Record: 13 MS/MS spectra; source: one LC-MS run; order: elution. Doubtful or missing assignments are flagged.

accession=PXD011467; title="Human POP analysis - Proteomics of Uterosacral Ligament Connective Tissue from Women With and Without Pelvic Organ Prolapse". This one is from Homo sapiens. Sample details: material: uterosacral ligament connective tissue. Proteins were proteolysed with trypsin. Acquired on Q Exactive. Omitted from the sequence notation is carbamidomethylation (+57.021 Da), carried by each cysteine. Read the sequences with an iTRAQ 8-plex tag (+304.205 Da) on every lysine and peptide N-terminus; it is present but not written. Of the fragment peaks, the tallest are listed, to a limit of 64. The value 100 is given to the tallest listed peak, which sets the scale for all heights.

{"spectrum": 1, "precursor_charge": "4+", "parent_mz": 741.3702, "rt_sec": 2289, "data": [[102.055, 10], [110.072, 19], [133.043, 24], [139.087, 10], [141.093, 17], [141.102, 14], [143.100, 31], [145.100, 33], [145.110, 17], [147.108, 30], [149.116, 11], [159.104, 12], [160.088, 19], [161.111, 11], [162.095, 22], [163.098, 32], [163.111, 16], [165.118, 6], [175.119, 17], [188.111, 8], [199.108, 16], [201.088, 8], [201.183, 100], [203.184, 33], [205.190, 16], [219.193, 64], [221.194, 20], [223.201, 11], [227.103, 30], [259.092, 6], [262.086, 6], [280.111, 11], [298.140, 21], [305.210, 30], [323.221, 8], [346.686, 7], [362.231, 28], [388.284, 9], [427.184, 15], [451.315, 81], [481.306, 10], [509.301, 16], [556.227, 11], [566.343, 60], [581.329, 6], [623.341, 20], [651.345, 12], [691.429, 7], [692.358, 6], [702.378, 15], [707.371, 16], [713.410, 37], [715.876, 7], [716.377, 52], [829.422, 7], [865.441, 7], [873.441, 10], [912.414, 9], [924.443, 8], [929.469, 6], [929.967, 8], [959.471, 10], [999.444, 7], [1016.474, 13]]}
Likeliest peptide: GFNCESKPEAEETCFDK as its M+2 isotope - almost certain
PTMs: only the fixed ones
Calculated mass: 2959.4460 Da
Source protein: Fibronectin (FN1, P02751)
Position in protein: 84-100
Neutral mass: 2961.452 Da (M+2 peak)
Peak annotations: 102.055: immonium E; 133.043: immonium C(cam); 298.140: internal-PEA; 305.210: tag ion; 362.231: b(1); 427.184: internal-PEAE; 451.315: y(1); 481.306: a(2); 509.301: b(2); 566.343: y(2); 623.341: b(3); 707.371: b(7)-H2O^2; 713.410: y(3); 716.377: b(7)^2; 829.422: b(9)^2; 873.441: y(4); 912.414: b(5); 929.469: b(11)^2; 929.967: b(11)^2+i; 999.444: b(6)

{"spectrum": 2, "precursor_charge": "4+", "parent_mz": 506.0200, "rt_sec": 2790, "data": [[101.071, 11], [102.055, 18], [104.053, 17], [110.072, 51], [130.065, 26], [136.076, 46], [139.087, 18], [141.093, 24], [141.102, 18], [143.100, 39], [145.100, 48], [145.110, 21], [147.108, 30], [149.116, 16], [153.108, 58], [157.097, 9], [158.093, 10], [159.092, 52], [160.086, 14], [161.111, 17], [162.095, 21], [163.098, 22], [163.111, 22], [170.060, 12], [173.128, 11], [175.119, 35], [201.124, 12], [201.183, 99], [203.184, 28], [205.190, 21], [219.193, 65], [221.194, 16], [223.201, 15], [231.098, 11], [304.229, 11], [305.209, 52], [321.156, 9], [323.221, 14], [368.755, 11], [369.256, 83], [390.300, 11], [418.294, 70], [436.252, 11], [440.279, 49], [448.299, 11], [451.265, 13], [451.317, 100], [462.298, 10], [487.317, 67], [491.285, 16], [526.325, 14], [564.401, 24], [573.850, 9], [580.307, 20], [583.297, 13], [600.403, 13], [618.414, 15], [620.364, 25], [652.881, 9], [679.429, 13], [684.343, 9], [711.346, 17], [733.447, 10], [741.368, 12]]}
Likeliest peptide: KWQEEMELYR as its M+1 isotope - more likely than not; or KWQ(+0.98)EEMELYR - less likely
The extra dalton could be deamidation or an isotope peak.
Source protein: Apolipoprotein A-I (APOA1, P02647)
Position in protein: 131-140
Neutral mass: 2020.051 Da (M+1 peak)
Peak annotations, taking the likeliest candidate: 101.071: immonium Q; 102.055: immonium E; 104.053: immonium M; 136.076: immonium Y; 158.093: y(1)-NH3; 159.092: immonium W; 175.119: y(1); 305.209: tag ion; 321.156: y(2)-NH3; 369.256: b(1)^2; 451.265: y(3); 462.298: b(2)^2; 526.325: b(3)^2; 580.307: y(4); 711.346: y(5)

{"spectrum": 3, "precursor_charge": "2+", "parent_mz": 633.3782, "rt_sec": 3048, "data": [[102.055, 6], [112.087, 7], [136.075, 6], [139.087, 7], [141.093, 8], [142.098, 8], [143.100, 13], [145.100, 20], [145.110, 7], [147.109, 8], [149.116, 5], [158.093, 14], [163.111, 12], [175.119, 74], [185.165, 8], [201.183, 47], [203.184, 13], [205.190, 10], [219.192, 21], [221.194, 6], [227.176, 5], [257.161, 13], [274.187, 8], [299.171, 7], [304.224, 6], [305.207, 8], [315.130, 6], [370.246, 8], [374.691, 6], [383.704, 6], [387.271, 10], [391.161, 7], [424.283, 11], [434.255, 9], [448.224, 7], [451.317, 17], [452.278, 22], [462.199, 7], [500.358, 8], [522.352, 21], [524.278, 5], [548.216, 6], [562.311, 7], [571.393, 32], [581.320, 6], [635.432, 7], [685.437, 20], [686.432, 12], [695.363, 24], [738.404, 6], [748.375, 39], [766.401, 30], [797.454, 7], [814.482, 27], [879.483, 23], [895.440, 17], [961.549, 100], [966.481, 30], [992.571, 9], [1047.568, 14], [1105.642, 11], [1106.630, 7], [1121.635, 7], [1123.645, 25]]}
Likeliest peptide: FQ(+0.98)NALLVR - about even; or FQ(+0.98)NALIVR - about even
The sequence fits with Ile and with Leu.
Neutral mass: 1264.742 Da
Peak annotations, taking the likeliest candidate: 112.087: immonium R-NH3; 158.093: y(1)-NH3; 175.119: y(1); 257.161: y(2)-NH3; 274.187: y(2); 299.171: internal-NAL; 315.130: internal-Q(+0.98)NA; 370.246: y(3)-NH3; 387.271: y(3); 424.283: a(1); 452.278: b(1); 500.358: y(4); 571.393: y(5); 581.320: b(2); 685.437: y(6); 695.363: b(3); 738.404: a(4); 766.401: b(4); 797.454: y(7)-NH3; 814.482: y(7); 879.483: b(5); 992.571: b(6)

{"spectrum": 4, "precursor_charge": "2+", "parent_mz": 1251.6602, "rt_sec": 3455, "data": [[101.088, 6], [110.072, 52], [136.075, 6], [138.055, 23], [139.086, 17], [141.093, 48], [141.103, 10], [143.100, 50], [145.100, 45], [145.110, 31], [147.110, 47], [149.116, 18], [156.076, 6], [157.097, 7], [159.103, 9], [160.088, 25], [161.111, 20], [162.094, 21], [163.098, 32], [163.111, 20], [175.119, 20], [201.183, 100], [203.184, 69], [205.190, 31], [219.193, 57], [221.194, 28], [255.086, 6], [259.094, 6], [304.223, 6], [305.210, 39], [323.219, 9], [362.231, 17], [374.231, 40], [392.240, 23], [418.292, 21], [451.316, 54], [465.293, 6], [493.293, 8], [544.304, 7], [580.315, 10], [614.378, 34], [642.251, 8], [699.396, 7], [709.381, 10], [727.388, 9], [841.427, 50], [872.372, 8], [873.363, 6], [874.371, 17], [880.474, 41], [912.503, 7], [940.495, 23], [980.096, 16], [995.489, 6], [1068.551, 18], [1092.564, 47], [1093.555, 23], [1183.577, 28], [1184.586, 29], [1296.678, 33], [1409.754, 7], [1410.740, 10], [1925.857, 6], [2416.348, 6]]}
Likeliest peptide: STSFNVQDLLPDHEYK as its M+1 isotope - almost certain
PTMs: only the fixed ones
Calculated mass: 2500.3059 Da
Source protein: Myosin light chain kinase, smooth muscle (MYLK, Q15746)
Position in protein: 1386-1401
Neutral mass: 2501.306 Da (M+1 peak)
Peak annotations: 110.072: immonium H; 136.075: immonium Y; 305.210: tag ion; 392.240: b(1); 451.316: y(1); 465.293: a(2); 493.293: b(2); 580.315: b(3); 614.378: y(2); 642.251: internal-PDHEY; 699.396: a(4); 709.381: b(4)-H2O; 727.388: b(4); 841.427: b(5); 880.474: y(4); 912.503: a(6); 940.495: b(6); 995.489: y(5); 1068.551: b(7); 1092.564: y(6); 1183.577: b(8); 1184.586: b(8)+i; 1296.678: b(9); 1409.754: b(10)

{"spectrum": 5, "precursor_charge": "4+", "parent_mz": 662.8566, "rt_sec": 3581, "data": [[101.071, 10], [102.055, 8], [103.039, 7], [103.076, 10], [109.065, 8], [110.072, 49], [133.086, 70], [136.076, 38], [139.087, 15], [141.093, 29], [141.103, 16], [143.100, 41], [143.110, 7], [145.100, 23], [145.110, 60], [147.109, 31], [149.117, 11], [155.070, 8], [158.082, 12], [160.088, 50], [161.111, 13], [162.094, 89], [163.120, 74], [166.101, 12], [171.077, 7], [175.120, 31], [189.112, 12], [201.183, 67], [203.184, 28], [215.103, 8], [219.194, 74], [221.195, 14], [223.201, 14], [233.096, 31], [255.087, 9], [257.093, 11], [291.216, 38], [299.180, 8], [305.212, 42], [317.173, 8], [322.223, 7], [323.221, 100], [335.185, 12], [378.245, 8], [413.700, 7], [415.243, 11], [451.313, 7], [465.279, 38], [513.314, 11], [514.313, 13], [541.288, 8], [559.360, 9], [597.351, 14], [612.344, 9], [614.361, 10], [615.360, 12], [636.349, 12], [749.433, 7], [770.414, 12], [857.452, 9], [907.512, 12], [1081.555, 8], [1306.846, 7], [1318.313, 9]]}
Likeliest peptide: TETITGFQVDAVPANGQTPIQR as its M+1 isotope - about even
Neutral mass: 2647.397 Da (M+1 peak)
Peak annotations: 101.071: immonium Q; 102.055: immonium E; 175.120: y(1); 305.212: tag ion; 513.314: y(4); 514.313: y(4)+i; 541.288: y(10)^2; 614.361: y(5); 615.360: y(5)+i; 636.349: b(3); 749.433: b(4); 907.512: b(6)

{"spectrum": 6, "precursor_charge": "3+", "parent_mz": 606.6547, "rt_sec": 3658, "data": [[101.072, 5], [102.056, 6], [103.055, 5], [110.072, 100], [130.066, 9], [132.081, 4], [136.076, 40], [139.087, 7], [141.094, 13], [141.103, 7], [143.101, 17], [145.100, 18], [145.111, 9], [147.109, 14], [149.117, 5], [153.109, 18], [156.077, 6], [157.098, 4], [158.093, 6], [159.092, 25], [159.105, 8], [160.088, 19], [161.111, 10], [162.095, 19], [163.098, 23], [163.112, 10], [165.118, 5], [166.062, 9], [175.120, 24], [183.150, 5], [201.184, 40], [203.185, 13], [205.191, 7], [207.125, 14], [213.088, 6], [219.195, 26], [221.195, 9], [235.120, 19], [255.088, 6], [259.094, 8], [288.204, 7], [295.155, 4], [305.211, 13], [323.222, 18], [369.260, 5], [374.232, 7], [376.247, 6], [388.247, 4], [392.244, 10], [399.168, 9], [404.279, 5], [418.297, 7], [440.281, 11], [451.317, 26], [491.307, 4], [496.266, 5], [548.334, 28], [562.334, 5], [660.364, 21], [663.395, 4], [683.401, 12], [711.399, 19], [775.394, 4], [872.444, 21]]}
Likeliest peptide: SVGYPHPDWIWR as its M+1 isotope - almost certain
PTMs: only the fixed ones
Calculated mass: 1815.9363 Da
Source protein: Neuroplastin (NPTN, Q9Y639)
Position in protein: 261-272
Neutral mass: 1816.942 Da (M+1 peak)
Peak annotations: 110.072: immonium H; 136.076: immonium Y; 158.093: y(1)-NH3; 159.092: immonium W; 175.120: y(1); 305.211: tag ion; 392.244: b(1); 399.168: internal-PDW; 491.307: b(2); 548.334: b(3); 660.364: y(4); 683.401: a(4); 711.399: b(4); 775.394: y(5); 872.444: y(6)

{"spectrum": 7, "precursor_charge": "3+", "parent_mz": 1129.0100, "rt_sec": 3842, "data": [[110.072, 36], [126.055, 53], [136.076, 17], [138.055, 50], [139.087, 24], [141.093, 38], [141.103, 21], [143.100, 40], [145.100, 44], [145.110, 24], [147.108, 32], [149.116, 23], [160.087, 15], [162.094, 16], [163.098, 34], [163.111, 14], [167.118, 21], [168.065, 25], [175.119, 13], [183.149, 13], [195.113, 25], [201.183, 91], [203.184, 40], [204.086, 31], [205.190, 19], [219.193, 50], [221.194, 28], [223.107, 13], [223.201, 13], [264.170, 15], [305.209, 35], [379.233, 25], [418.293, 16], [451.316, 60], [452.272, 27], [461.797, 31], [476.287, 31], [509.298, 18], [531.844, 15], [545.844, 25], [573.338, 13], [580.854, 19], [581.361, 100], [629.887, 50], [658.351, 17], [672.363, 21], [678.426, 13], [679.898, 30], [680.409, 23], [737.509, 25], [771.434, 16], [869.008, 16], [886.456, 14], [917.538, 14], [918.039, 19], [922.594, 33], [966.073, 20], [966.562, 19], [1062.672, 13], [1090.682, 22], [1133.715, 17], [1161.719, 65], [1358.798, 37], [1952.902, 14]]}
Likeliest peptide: KGGAPAAPPPPPPPLAPPLIMENLK as its M+2 isotope - highly likely
PTMs: only the fixed ones
Calculated mass: 3381.9979 Da
Source protein: Leiomodin-1 (LMOD1, P29536)
Position in protein: 527-551
Neutral mass: 3384.008 Da (M+2 peak)
Peak annotations: 305.209: tag ion; 379.233: internal-PPLA; 451.316: y(1); 461.797: b(4)^2; 476.287: internal-PPPLA; 545.844: b(6)^2; 573.338: internal-PPPPLA; 581.361: b(7)^2; 629.887: b(8)^2; 678.426: b(9)^2; 679.898: y(9)^2; 737.509: b(1); 869.008: y(13)^2; 917.538: y(14)^2; 918.039: y(14)^2+i; 922.594: b(4); 966.073: y(15)^2; 1090.682: b(6); 1133.715: a(7); 1161.719: b(7); 1358.798: y(9)

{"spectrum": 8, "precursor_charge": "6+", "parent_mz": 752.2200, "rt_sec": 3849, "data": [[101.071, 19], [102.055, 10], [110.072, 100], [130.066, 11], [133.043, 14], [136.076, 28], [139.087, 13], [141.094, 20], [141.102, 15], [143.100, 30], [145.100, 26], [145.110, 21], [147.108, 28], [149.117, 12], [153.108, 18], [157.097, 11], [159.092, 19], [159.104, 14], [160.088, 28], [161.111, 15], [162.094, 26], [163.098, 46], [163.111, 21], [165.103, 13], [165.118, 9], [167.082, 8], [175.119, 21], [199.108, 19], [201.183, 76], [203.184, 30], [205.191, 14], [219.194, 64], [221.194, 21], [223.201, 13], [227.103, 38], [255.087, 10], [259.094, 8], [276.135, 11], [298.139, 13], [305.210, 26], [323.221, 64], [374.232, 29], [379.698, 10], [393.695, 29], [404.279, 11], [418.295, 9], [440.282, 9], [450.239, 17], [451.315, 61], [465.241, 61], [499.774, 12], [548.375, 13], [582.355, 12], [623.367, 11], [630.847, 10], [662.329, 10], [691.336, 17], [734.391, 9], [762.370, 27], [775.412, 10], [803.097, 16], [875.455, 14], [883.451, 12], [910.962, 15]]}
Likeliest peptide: CPEAIFQPSFLGIESSGIHETTFNSIMKCDVDIR as its M+1 isotope - about even
Neutral mass: 4507.276 Da (M+1 peak)
Peak annotations: 101.071: immonium Q; 102.055: immonium E; 110.072: immonium H; 133.043: immonium C(cam); 175.119: y(1); 305.210: tag ion; 465.241: b(1); 662.329: y(8)-NH3^2; 691.336: b(3); 762.370: b(4); 875.455: b(5)

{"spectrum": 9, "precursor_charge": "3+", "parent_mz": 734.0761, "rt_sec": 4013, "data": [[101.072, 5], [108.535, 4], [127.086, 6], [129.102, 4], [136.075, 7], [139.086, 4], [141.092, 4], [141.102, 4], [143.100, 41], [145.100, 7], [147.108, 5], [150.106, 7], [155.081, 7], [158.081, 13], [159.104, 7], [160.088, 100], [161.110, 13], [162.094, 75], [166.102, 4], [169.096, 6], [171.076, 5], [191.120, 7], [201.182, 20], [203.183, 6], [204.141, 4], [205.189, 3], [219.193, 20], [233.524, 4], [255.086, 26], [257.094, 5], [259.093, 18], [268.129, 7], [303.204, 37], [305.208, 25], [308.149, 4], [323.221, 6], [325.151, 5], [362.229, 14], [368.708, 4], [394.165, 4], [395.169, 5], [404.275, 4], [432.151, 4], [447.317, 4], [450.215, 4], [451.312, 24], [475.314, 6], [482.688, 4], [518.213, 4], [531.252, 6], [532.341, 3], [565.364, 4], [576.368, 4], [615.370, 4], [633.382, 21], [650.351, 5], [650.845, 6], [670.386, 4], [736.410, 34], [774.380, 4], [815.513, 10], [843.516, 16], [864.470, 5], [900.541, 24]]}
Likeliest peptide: GLTGPIGPPGPAGAN(+0.98)GEK as its M+1 isotope - about even
Neutral mass: 2199.206 Da (M+1 peak)
Peak annotations: 305.208: tag ion; 362.229: b(1); 447.317: a(2); 451.312: y(1); 475.314: b(2); 576.368: b(3); 615.370: b(4)-H2O; 633.382: b(4); 650.351: y(11)^2; 843.516: b(6); 900.541: b(7)

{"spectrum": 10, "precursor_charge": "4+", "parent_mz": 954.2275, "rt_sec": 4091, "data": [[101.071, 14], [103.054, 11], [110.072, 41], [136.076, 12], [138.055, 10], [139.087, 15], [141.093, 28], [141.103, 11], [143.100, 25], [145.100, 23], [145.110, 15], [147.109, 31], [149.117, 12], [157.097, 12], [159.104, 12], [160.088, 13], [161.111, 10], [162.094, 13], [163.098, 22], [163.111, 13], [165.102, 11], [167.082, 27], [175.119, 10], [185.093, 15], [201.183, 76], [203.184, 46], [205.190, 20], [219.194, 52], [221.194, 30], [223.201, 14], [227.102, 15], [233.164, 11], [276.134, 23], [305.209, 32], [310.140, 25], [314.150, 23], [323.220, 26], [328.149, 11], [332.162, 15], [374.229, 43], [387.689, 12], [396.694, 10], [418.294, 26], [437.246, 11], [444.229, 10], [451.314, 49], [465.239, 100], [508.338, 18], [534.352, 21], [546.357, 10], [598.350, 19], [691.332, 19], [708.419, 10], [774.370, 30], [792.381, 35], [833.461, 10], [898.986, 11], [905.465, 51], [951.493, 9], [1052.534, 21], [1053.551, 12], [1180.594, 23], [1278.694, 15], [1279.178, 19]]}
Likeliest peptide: CPETLFQPSFIGMESAGIHETTYNSIM(+15.99)K as its M+1 isotope - highly likely
PTMs: oxidation on M27
Calculated mass: 3811.8721 Da
Neutral mass: 3812.881 Da (M+1 peak)
Peak annotations: 101.071: immonium Q; 110.072: immonium H; 136.076: immonium Y; 305.209: tag ion; 310.140: internal-PET-H2O; 328.149: internal-PET; 437.246: a(1); 451.314: y(1); 465.239: b(1); 534.352: y(2)-CH4SO; 598.350: y(2); 691.332: b(3); 774.370: b(4)-H2O; 792.381: b(4); 905.465: b(5); 1052.534: b(6); 1180.594: b(7)

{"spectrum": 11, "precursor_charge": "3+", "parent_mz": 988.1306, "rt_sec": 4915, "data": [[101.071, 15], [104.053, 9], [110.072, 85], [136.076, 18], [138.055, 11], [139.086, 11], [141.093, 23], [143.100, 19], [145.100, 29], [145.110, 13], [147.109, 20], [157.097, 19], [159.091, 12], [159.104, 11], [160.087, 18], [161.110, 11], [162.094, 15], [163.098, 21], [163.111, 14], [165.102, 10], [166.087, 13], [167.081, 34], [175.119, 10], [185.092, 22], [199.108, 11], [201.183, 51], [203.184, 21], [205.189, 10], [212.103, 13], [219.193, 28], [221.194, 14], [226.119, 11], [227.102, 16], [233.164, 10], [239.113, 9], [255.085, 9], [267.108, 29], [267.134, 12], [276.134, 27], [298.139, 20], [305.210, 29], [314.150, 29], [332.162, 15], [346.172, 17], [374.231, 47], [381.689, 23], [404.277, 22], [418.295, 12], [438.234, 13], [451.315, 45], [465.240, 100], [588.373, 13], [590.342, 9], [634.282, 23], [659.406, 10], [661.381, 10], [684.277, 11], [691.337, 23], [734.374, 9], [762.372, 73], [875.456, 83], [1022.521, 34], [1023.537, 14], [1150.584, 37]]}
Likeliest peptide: CPEALFQPSFLGMESCGIHETTF - highly likely
PTMs: only the fixed ones
Calculated mass: 2961.3654 Da
Precursor mass error: +1.5 ppm
Neutral mass: 2961.370 Da
Cleavage: one end was not made by the enzyme
Peak annotations: 101.071: immonium Q; 104.053: immonium M; 110.072: immonium H; 166.087: y(1); 267.134: y(2); 298.139: internal-PEA; 305.210: tag ion; 314.150: internal-PSF-H2O; 332.162: internal-PSF; 465.240: b(1); 634.282: y(5); 691.337: b(3); 734.374: a(4); 762.372: b(4); 875.456: b(5); 1022.521: b(6); 1150.584: b(7)

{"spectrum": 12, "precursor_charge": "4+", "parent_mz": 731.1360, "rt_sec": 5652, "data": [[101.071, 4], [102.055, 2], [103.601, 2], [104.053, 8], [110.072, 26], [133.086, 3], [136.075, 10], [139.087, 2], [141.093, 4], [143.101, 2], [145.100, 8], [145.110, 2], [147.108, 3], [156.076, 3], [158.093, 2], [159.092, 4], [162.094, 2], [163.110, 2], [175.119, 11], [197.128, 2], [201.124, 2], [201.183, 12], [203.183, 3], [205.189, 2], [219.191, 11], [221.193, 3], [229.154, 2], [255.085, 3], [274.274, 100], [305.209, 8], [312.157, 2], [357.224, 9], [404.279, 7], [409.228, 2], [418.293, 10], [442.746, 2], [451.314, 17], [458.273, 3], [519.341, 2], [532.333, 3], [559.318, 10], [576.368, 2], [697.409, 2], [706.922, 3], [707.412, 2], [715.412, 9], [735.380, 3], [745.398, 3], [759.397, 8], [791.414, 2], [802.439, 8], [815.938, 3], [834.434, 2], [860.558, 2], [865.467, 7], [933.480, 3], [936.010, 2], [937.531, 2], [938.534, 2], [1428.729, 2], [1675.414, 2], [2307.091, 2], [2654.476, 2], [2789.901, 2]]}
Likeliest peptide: LTTPTYGDLNHLVSATMSGVTTS(-18.01)LR - more likely than not; or LTTPTYGDLNHLVSATMSGVTT(-18.01)SLR - less likely
The peaks do not settle the modification site.
Source protein: Tubulin beta-6 chain (TUBB6, Q9BUF5)
Position in protein: 217-241
Neutral mass: 2920.515 Da
Peak annotations, taking the likeliest candidate: 104.053: immonium M; 110.072: immonium H; 136.075: immonium Y; 158.093: y(1)-NH3; 175.119: y(1); 357.224: y(3); 418.293: b(1); 458.273: y(4); 519.341: b(2); 559.318: y(5); 715.412: y(7); 759.397: b(11)^2; 802.439: y(8); 815.938: b(12)^2; 865.467: b(13)^2; 933.480: y(9)

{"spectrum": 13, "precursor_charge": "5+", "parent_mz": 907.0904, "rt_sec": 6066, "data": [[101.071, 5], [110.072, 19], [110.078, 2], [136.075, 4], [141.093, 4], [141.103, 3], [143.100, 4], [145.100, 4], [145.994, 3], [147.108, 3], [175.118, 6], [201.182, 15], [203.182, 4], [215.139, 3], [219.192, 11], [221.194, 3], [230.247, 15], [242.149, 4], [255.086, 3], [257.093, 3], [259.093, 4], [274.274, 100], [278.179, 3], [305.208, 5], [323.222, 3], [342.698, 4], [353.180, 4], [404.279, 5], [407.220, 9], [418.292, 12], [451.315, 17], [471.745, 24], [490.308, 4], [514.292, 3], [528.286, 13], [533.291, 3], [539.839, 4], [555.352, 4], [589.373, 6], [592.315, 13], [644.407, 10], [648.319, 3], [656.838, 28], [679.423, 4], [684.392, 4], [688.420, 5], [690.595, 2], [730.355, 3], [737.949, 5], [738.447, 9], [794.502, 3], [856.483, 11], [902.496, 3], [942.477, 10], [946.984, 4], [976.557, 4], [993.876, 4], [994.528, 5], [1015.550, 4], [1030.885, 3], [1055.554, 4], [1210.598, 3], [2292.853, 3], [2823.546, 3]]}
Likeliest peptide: LHEEEIQELQAQIQEQHVQIDVDVSKPDLTAALR - highly likely
PTMs: only the fixed ones
Calculated mass: 4530.4179 Da
Precursor mass error: -0.5 ppm
Source protein: Vimentin (VIM, P08670)
Position in protein: 237-270
Neutral mass: 4530.416 Da
Peak annotations: 101.071: immonium Q; 110.072: immonium H; 175.118: y(1); 278.179: b(2)^2; 305.208: tag ion; 342.698: b(3)^2; 407.220: b(4)^2; 418.292: b(1); 471.745: b(5)^2; 514.292: y(5)-NH3; 528.286: b(6)^2; 555.352: b(2); 592.315: b(7)^2; 644.407: y(6); 648.319: b(8)-NH3^2; 656.838: b(8)^2; 684.392: b(3); 688.420: y(10)^2; 737.949: y(11)^2; 856.483: y(8); 902.496: y(14)^2; 942.477: b(5); 1055.554: b(6)